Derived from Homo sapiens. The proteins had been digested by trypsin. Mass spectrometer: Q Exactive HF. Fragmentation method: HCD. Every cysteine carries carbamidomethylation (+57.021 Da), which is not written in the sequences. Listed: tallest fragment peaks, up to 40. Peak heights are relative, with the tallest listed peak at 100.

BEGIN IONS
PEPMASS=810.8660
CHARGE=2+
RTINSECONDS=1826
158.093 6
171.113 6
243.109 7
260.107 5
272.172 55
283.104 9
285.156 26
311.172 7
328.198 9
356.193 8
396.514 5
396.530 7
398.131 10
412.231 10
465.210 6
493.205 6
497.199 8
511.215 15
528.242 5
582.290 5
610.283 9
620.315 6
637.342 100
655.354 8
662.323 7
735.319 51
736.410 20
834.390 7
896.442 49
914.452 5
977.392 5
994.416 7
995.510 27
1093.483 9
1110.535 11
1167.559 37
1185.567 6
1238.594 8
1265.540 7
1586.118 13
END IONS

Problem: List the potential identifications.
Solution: LGNAGDVCVPQAS(+79.97)PR
Match confidence: confident, 99%

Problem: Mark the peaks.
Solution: 637.342 (y6-H3PO4), 272.172 (y2), 735.319 (y6), 896.442 (y8-H3PO4), 1167.559 (y11-H3PO4), 995.510 (y9-H3PO4), 285.156 (b3), 736.410 (y7-H3PO4), 511.215 (b6-NH3), 1110.535 (y10-H3PO4), 412.231 (y4-H3PO4), 610.283 (b7-NH3), 1093.483 (y9), 328.198 (a4), 356.193 (b4), 1238.594 (y12-H3PO4), 834.390 (y7), 994.416 (y8), 1265.540 (y11), 243.109 (internal-GNA), 171.113 (b2), 158.093 (y1-NH3), 528.242 (b6), 977.392 (y8-NH3), 260.107 (internal-VC)

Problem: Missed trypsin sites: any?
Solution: None.